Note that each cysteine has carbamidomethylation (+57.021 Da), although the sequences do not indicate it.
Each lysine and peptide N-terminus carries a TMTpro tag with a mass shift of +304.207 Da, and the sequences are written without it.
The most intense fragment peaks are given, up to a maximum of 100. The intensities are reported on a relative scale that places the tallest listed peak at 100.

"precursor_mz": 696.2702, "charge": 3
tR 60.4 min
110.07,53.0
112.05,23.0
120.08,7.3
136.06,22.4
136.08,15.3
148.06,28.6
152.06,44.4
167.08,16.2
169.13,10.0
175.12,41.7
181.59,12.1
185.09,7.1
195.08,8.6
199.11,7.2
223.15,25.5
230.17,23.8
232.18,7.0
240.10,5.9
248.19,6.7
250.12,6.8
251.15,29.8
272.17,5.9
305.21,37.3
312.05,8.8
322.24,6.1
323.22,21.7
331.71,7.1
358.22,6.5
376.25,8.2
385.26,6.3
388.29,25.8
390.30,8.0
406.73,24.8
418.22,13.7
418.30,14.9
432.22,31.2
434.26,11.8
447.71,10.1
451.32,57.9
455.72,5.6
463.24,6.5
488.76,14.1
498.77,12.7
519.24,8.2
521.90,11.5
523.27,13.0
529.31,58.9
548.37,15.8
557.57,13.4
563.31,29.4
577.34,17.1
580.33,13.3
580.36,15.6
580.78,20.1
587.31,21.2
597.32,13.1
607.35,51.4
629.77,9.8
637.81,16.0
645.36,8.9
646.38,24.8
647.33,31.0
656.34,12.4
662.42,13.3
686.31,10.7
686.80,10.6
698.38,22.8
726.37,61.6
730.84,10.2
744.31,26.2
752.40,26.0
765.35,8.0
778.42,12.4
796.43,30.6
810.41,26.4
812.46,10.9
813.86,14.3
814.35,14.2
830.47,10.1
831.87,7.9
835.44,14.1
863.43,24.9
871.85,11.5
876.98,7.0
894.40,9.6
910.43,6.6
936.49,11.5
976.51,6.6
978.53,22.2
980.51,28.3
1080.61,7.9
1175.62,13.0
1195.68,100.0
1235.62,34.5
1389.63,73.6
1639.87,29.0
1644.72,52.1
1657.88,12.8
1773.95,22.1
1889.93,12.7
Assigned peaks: 148.06 y1, 563.31 b3, 726.37 b4, 863.43 b5, 432.22 b5++, 976.51 b6, 488.76 b6++, 629.77 b8++, 744.31 b10++, 523.27 b7-H3PO4++, 580.78 b8-H3PO4++, 637.81 b9-H3PO4++, 1389.63 b10-H3PO4, 730.84 b11-H3PO4++, 871.85 b13-H3PO4++, 698.38 a4, 835.44 a5, 110.07 H immonium, 136.08 Y immonium, 305.21 cleaved tag
Ranked matches:
1. GSNYHLS(+79.97)DNDAS(+79.97)DVE: near certain
PTMs: phosphorylation on S7 and phosphorylation on S12
Formula: C73[13C]7H122N20[15N]2O39P2
Precursor error: -0.1 ppm
Intensity explained: 26%
Bond coverage: 7 of 14
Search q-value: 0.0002
Residues the ladder does not order: G1-N3, S7-D8, N9-D10, A11-V14

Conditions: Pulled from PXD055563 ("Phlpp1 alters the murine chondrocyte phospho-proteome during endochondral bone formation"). The sample material stems from Mus musculus. Recorded for this sample: material: chondrocytes; extract: phosphopeptide enriched (Fe-NTA); fraction: 01. The digestion used trypsin. These spectra were measured on Orbitrap Fusion Lumos.